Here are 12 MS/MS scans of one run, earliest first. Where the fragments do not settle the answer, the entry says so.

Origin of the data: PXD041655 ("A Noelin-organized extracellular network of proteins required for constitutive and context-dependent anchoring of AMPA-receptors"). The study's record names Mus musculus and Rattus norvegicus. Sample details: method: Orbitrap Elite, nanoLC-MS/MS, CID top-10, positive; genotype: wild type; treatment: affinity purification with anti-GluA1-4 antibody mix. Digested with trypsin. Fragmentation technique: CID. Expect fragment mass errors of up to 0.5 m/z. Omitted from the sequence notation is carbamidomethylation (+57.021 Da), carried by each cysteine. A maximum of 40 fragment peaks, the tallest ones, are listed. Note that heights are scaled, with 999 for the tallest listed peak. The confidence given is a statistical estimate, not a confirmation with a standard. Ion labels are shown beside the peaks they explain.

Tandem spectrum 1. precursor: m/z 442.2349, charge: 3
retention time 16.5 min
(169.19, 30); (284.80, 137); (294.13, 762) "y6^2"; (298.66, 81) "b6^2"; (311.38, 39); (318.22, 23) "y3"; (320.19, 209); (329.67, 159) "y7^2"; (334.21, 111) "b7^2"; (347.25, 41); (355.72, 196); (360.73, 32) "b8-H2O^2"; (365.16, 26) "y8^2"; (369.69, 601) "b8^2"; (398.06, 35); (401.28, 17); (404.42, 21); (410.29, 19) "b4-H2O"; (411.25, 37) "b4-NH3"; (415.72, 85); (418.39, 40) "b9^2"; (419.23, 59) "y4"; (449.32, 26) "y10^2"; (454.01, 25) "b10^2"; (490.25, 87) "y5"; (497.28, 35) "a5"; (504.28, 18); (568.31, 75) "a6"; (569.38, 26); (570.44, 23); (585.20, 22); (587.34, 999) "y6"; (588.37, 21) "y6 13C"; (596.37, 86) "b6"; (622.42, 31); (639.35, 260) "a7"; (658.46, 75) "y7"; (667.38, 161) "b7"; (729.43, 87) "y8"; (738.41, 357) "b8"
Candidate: VGRDPAAAPATGNK
Certainty: 99%
Other possibilities: nothing close
Mods: none | Calculated mass: 1323.6895 Da | Error: -5.0 ppm

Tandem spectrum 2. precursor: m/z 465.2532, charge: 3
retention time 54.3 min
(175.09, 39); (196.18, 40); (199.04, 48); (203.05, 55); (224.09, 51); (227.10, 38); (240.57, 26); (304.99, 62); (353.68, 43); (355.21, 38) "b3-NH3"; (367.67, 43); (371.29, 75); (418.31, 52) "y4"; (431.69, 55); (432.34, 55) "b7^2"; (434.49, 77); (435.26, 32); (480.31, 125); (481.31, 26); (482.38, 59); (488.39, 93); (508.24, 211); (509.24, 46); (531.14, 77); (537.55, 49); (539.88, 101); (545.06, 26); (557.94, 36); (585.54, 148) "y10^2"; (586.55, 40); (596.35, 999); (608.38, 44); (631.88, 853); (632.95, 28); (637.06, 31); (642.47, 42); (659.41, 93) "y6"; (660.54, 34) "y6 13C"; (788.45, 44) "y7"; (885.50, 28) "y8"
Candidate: Q[Ammonia-loss]LFHPEQLITGK
Certainty: 55%
Other possibilities: QLFHPEQ[Ammonia-loss]LITGK (prob. 10%)

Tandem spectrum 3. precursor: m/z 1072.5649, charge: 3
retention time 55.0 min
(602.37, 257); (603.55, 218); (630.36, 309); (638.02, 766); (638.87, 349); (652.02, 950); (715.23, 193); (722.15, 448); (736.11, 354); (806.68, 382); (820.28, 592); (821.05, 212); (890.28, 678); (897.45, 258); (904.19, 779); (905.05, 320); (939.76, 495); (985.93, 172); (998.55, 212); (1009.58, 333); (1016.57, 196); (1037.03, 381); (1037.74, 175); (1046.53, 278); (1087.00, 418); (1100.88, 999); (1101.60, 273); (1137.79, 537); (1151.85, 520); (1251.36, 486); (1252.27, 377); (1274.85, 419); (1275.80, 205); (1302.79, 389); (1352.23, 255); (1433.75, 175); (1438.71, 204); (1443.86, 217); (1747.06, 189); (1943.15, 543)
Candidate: unidentified

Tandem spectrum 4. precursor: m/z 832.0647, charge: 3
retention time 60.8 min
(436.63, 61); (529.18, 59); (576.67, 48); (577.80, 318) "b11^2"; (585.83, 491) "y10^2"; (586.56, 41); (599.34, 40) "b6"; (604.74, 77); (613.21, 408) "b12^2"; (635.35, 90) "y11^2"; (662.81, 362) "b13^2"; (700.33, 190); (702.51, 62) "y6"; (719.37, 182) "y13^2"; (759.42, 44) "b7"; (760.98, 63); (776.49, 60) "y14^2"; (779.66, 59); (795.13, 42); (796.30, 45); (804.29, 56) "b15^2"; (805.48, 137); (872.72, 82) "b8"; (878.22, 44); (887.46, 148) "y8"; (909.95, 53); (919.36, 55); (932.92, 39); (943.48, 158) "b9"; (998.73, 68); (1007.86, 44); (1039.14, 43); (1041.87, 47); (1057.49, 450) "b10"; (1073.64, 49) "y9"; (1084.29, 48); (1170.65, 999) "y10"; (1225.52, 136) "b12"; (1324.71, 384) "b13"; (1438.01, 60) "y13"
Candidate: [Formyl]-RGNAGDCLANPAVPWGQGVEIER
Certainty: 70%
Other possibilities: nothing close

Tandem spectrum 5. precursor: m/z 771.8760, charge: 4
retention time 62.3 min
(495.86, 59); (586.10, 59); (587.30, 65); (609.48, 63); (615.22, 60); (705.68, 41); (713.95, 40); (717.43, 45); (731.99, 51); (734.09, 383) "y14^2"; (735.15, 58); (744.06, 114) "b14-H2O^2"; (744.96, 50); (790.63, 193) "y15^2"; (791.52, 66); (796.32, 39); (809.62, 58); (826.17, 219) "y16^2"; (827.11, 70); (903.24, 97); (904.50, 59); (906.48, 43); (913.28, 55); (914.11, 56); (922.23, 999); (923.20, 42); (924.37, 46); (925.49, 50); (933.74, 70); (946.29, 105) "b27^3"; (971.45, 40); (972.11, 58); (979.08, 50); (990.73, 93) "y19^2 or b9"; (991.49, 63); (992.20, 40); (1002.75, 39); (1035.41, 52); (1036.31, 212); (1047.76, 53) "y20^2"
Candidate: GACDSREDVLDSQALPIGELDSAHSIVTK at M+1
Certainty: 90%
Other possibilities: nothing close
Mods: only the fixed ones | Calculated mass: 3082.4877 Da

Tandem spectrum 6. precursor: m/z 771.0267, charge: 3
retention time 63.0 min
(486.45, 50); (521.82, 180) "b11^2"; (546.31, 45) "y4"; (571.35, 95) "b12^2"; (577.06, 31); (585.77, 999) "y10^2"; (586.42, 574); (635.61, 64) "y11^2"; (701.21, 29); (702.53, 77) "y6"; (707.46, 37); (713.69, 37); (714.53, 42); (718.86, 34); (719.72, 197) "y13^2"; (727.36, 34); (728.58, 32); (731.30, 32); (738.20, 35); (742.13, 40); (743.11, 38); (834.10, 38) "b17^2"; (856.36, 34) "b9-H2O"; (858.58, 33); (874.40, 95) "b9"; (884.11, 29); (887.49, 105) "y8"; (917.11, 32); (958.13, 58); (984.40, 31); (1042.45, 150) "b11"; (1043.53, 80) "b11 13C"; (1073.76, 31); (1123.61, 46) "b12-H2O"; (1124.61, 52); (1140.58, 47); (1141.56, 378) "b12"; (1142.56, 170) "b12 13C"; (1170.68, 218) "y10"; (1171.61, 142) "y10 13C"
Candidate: GN[Deamidated]AGDCLANPAVPWGQGVEIER
Certainty: 60%
Other possibilities: GNAGDCLAN[Deamidated]PAVPWGQGVEIER (prob. 20%)

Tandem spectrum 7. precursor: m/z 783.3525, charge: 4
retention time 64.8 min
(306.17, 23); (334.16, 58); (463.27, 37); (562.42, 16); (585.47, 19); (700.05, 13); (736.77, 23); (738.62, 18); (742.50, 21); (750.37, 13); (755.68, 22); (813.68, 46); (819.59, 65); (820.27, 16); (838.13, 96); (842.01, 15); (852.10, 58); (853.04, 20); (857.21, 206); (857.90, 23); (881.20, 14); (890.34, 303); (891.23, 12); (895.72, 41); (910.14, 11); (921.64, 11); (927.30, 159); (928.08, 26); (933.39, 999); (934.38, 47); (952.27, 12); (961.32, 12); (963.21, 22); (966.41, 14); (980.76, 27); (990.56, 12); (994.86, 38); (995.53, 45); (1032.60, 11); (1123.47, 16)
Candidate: no confident match

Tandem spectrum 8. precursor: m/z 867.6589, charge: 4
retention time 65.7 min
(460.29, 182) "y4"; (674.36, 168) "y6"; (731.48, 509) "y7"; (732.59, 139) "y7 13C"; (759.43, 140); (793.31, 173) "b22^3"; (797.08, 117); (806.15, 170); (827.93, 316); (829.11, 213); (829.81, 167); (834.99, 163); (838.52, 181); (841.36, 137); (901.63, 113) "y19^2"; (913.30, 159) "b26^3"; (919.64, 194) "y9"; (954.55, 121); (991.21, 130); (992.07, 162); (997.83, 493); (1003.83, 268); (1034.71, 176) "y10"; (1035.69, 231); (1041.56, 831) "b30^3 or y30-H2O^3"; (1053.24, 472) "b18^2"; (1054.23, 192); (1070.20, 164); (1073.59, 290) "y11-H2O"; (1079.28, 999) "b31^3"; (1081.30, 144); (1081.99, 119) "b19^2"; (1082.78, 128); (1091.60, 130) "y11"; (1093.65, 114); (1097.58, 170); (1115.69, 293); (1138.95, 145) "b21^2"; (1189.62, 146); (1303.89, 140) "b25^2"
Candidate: KEAESCDCLQGFQLTHSLGGGTGS[Formyl]GMGTLLISK
Certainty: 35%
Other possibilities: nothing close

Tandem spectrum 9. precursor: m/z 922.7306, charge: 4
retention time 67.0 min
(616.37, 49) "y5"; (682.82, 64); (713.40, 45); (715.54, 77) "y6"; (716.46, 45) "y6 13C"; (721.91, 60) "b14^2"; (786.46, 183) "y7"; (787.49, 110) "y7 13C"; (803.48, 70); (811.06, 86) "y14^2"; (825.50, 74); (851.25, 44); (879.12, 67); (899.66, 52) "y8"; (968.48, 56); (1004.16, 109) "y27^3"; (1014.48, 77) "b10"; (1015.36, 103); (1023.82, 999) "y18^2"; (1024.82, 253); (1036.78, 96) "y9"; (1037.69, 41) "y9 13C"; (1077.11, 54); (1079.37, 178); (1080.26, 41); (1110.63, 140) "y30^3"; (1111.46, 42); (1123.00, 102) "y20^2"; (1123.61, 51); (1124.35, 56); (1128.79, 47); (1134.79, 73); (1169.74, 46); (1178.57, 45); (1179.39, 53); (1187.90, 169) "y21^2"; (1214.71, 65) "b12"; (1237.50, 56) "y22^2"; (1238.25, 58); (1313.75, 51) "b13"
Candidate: SSLATM[Oxidation]AHAQSLVEAQPNVDKLVEDHLAVQSLIR at M+1
Certainty: 80%
Other possibilities: nothing close

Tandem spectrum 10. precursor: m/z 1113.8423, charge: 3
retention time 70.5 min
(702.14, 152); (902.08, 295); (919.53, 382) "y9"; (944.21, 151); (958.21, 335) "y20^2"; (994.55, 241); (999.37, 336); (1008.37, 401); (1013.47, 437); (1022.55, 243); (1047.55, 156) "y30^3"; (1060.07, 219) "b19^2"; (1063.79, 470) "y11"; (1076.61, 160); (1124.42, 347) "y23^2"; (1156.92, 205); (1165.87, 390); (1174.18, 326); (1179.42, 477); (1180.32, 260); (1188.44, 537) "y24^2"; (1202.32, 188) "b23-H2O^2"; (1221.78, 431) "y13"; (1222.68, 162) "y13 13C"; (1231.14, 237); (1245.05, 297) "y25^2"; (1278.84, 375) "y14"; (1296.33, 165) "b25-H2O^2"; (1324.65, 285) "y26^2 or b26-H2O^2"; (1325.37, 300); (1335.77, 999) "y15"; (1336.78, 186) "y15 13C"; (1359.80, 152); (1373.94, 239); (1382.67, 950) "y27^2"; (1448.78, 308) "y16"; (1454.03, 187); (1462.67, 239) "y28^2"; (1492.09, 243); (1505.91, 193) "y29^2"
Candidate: EAESCDCLQGFQLTHS[Formyl]LGGGTGSGMGTLLISK
Certainty: 20%
Other possibilities: EAESCDCLQGFQLT[Formyl]HSLGGGTGSGMGTLLISK (prob. 10%); EAES[Formyl]CDCLQGFQLTHSLGGGTGSGMGTLLISK (prob. 5%)

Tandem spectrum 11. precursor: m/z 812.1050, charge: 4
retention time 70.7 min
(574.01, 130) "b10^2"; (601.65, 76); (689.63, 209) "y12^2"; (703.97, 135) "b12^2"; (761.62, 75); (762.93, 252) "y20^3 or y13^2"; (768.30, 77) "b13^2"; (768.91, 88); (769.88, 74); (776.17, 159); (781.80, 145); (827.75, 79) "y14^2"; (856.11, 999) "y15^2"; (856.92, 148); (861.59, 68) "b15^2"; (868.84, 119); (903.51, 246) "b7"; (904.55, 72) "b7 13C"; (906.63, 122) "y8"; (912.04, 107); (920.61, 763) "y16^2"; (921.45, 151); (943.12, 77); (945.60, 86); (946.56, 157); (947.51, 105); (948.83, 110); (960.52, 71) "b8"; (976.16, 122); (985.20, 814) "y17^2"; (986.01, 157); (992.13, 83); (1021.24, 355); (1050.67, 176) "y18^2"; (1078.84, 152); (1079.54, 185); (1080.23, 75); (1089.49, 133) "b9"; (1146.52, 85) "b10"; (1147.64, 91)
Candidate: AFVHWYVGEGMEEGEFS[Formyl]EAREDMAALEK
Certainty: 35%
Other possibilities: nothing close

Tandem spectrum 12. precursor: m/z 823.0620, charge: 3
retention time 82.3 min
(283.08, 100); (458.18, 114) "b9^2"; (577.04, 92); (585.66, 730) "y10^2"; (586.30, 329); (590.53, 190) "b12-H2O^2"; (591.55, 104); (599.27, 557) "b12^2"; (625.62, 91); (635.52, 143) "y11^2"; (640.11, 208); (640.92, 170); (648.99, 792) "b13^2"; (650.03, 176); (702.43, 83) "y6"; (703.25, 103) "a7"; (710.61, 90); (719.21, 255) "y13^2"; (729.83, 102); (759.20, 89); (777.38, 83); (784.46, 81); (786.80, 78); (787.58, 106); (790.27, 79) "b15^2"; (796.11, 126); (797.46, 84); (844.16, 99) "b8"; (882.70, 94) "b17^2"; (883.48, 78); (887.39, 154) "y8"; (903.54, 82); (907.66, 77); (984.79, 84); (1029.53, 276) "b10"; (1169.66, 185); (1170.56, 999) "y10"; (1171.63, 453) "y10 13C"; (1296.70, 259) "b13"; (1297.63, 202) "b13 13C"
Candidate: RGNAGDCLANPAVPWGQGVEIER at M+1
Certainty: 45%
Other possibilities: RGNAGDCLAN[Deamidated]PAVPWGQGVEIER (prob. 25%); RGNAGDCLANPAVPWGQ[Deamidated]GVEIER (prob. 10%)